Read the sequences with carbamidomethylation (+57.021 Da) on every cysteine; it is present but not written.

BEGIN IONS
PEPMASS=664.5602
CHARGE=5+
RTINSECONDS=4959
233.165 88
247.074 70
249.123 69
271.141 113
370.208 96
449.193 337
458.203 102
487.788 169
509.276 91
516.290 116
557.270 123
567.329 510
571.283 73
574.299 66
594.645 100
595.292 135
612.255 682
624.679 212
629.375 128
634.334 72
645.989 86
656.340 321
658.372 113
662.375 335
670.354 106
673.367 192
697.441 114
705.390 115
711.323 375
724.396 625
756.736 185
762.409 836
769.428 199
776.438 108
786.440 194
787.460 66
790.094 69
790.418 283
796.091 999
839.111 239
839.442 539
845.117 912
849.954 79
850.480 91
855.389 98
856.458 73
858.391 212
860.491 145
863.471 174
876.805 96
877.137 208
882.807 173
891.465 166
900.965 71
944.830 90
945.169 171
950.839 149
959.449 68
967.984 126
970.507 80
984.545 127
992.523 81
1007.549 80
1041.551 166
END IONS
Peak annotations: y9 2+ at 487.788, y15 2+ at 850.480, y15 3+ at 567.329, y17 3+ +GD at 624.679, y18 3+ +L at 662.375, y19 3+ +E at 705.390, y20 3+ +G at 724.396, y21 3+ +N at 762.409, y22 3+ +T at 796.091, y23 3+ +F at 845.117, y24 3+ +I at 882.807, y26 3+ +GF at 950.839, b4 at 370.208, b7 +VGF at 673.367, b8 +I at 786.440, y18-NH3 2+ at 984.545, b6-NH3 at 509.276, b7-NH3 at 656.340, b8-NH3 at 769.428, internal-FT at 249.123, internal-VGN at 271.141
Rank 1: VVGNVGFIFTNGELGDIRDVIEAHRVPAPAR [90%]
Modifications: none
Chemical formula: C148H236N44O43
Error: +0.4 ppm
Intensity explained: 50%
Bond coverage: 12 of 30
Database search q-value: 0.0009
From protein: 60S acidic ribosomal protein P0 (Esi_0052_0041, D8LP25)
Position in protein: 45-75
Neutral mass: 3317.765 Da
Order taken from the database: V1-N4, G6-F7, G15-D16, I17-E22, A23-R31

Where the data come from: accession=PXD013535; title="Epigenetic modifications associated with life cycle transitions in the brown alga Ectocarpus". Organism(s): Ectocarpus siliculosus. Recorded for this sample: strain: Ec32; material: histones from isolated nuclei; extract: acid-extracted histones, SDS-PAGE gel band, protease digest. The enzyme used for digestion was trypsin. Data were collected with HCD fragmentation on Q Exactive HF-X.